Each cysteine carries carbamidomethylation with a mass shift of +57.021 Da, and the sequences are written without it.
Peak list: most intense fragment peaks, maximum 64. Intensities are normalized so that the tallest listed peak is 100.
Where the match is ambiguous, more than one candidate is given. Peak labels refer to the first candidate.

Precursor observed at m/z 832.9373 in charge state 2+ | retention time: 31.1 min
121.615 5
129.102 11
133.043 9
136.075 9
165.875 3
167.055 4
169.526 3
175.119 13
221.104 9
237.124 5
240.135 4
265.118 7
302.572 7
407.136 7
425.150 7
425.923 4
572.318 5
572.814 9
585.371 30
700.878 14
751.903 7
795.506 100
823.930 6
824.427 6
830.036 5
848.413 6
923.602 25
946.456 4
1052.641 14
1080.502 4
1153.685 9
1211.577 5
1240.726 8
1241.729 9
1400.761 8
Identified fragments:
133.043	imm. C(cam)
136.075	imm. Y
175.119	y1
237.124	a2
265.118	b2
407.136	b3-H2O
425.150	b3
585.371	y5
700.878	y12²⁺
795.506	y7
823.930	p-H2O²⁺
824.427	p-NH3²⁺
923.602	y8
1052.641	y9
1080.502	b9
1153.685	y10
1240.726	y11
1241.729	y11+i
1400.761	y12
Matches:
1. YTCSTEKPIPVTIR, 99%
Mods: only the fixed ones | Precursor error: -0.2 ppm | Intensity explained: 76% | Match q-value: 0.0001 | From protein: Peptidase metallopeptidase domain-containing protein (ASPBRDRAFT_36076, A0A1L9UZ32) | Position in protein: 62-75 | Taxon: Aspergillus brasiliensis | Precursor neutral mass: 1663.860 Da | Order taken from the database: Y1-T2, P8-I9, P10-I13

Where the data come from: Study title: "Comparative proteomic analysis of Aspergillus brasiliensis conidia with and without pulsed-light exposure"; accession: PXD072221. The sample was obtained from Aspergillus brasiliensis CBS 101740. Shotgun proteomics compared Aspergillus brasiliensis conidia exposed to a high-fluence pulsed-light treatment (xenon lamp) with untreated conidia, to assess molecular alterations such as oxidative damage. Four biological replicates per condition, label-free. Sample details: strain: CBS 101740; material: conidia; treatment: pulsed light; dose: 1.24 J/cm2. Digestion was done with trypsin. What were the spectra measured on? Q Exactive HF.